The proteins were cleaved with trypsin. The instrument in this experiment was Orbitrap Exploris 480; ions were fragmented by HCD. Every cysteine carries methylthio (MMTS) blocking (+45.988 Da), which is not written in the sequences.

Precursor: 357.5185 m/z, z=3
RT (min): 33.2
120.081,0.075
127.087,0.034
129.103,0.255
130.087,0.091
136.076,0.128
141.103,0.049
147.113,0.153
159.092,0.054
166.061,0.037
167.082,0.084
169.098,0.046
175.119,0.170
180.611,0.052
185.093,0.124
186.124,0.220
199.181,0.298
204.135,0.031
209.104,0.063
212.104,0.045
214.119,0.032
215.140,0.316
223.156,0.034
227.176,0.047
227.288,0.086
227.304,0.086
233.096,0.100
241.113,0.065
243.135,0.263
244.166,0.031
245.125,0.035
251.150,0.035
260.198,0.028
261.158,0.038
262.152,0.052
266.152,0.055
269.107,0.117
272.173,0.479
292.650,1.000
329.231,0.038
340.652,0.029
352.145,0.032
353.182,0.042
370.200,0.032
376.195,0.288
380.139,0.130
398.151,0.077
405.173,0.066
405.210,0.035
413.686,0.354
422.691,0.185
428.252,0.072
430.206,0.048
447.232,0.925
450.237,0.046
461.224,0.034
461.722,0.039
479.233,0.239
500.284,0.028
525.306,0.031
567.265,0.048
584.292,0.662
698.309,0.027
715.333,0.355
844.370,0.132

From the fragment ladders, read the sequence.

The 3+ precursor ion, m/z 357.5185, has neutral mass 1069.534 Da.

In the y series, reading runs from the C-terminus and begins at water plus a proton (19.018):
y1 175.119: +156.101 = R
y2 262.152: +87.033 = S
y3 376.195: +114.043 = N
y4 447.232: +71.037 = A
y5 584.292: +137.060 = H
y6 715.333: +131.041 = M
y7 844.370: +129.037 = E
Whole peptide (MH+) minus the last y ion: 226.17 = possibly L/I + L/I

The steps fix [226.17 Da]EMHANSR, where a mass stands for residues that they leave open.

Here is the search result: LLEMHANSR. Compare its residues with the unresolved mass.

LL weighs 226.168, for the gap of 226.17.
Peptide mass: 1069.534 Da (calculated).

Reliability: confident
Labelled peaks:
  175.119 y1
  262.152 y2
  376.195 y3
  447.232 y4
  584.292 y5
  292.650 y5^2
  715.333 y6
  844.370 y7
  422.691 y7^2
  479.233 y8^2
  227.176 b2
  245.125 y2-NH3
  430.206 y4-NH3
  567.265 y5-NH3
  698.309 y6-NH3
  413.686 y7-H2O^2
  199.181 a2
  209.104 internal HA
  215.140 internal LE-CO
  241.113 internal MH-CO
  243.135 internal LE
  269.107 internal MH
  380.139 internal EMH-H2O
  398.151 internal EMH